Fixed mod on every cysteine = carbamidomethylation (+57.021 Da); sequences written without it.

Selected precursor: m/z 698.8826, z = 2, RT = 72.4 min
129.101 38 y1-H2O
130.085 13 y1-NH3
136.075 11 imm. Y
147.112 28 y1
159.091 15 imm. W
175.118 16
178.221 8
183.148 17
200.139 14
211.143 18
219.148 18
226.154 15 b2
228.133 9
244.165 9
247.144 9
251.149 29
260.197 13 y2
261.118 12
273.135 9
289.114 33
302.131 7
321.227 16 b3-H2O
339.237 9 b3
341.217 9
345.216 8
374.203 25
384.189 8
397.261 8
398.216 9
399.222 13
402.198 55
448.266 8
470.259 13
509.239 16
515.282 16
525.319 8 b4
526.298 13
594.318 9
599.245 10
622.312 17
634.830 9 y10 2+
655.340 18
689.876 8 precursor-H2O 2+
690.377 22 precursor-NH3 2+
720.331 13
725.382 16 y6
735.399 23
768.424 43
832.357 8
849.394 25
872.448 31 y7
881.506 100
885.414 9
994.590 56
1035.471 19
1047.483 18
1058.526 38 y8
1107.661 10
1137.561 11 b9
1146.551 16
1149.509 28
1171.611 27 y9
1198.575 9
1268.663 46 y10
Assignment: KPLWFYNTSLK [very strong, 99%]
PTMs: none
Calculated monoisotopic mass: 1395.7551 Da
Matched intensity: 31%
Cleavages seen: 7 of 10
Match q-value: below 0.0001
Protein match: Rho-related BTB domain-containing protein 3 (RHOBTB3, O94955)
Species: Homo sapiens
Order taken from the database: Y6-S9

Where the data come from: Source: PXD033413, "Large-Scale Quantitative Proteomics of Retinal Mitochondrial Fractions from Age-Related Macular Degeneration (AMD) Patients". The sample comes from Homo sapiens. Sample conditions: material: retinal pigment epithelium, organelle-enriched fraction; clinical group: early AMD (Minnesota Grading System stage 2). The protein sample was treated with trypsin for digestion. Instrument for these spectra: Orbitrap Fusion Lumos.